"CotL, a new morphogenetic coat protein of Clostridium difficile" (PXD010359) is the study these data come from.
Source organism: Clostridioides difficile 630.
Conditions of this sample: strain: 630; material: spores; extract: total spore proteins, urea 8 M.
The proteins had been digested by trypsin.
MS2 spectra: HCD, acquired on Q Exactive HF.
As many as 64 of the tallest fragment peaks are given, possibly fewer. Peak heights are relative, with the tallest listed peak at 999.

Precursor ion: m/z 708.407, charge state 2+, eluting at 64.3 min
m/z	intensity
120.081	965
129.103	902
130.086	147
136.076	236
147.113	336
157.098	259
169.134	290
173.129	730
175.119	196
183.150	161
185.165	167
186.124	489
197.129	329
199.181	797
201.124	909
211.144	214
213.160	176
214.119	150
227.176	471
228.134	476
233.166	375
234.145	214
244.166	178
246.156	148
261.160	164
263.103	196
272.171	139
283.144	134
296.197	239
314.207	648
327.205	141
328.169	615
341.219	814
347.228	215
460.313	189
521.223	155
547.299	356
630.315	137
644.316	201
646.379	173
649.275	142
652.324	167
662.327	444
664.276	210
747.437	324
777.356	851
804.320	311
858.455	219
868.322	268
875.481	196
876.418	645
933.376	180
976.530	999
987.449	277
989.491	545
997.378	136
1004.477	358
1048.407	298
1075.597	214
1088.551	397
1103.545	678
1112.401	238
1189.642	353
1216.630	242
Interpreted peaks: y1 = 147.11, y2 = 234.15, y3 = 347.23, y4 = 460.31, y6 = 646.38, y8 = 875.48, y9 = 976.53, y10 = 1075.60, y11 = 1189.64, b2 = 227.18, b3 = 341.22, y1-H2O = 129.10, y1-NH3 = 130.09, y8-NH3 = 858.46, a2 = 199.18, int(ILS-H2O) = 296.20, int(ILS) = 314.21, int(LNV) = 327.21
Proposed sequence: ILNVTQTGEILSK [0.99]
Mods: none
Bonds covered: 9 of 12
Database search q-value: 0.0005
From protein: 1-deoxy-D-xylulose-5-phosphate synthase (dxs, Q18B68)
Protein positions: 209-221
Organism: Clostridioides difficile